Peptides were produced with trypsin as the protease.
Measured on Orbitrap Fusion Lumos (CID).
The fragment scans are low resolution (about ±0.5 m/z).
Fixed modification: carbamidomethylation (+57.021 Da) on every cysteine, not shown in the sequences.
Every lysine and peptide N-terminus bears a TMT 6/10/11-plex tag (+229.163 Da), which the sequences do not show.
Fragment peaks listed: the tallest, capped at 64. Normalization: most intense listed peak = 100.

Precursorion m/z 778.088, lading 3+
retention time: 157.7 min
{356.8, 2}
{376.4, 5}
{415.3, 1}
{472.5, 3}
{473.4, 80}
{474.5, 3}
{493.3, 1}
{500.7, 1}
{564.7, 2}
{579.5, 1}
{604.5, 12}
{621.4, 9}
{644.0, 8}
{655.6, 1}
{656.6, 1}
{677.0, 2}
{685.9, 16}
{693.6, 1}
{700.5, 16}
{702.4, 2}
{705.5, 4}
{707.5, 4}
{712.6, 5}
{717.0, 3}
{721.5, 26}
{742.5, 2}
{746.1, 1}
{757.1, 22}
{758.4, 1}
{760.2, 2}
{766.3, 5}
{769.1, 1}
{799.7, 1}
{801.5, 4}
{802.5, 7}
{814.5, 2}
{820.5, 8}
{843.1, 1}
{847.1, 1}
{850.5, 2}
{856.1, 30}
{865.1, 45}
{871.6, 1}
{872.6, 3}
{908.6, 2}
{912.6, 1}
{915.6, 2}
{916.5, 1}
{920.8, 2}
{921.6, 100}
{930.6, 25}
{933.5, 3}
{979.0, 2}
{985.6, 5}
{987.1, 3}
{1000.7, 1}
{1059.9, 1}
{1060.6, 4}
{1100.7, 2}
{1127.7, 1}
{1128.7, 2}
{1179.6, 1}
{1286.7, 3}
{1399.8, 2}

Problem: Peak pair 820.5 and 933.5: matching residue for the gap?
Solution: Spacing 113.0 -> leucine or isoleucine (L/I), residue mass 113.1.

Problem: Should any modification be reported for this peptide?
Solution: Negative.

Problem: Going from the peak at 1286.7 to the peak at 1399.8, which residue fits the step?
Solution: The gap amounts to 113.1; the matching residue is leucine or isoleucine (L/I) at residue mass 113.1.

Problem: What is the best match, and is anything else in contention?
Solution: ESQQVALDGELLDTMPK (very high, 99%)

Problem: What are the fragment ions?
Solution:
- 376.4: y1
- 473.4: y2
- 474.5: y2 iso1
- 604.5: y3
- 644.0: b10^2
- 700.5: b11^2
- 705.5: y4
- 757.1: b12^2
- 801.5: b5
- 802.5: y5-H2O
- 814.5: b13^2
- 820.5: y5
- 856.1: b14-H2O^2
- 865.1: b14^2
- 872.6: b6
- 915.6: y6-H2O
- 916.5: y6-H2O iso1
- 921.6: b15-H2O^2
- 930.6: b15^2
- 933.5: y6
- 985.6: b7
- 1100.7: b8
- 1286.7: b10
- 1399.8: b11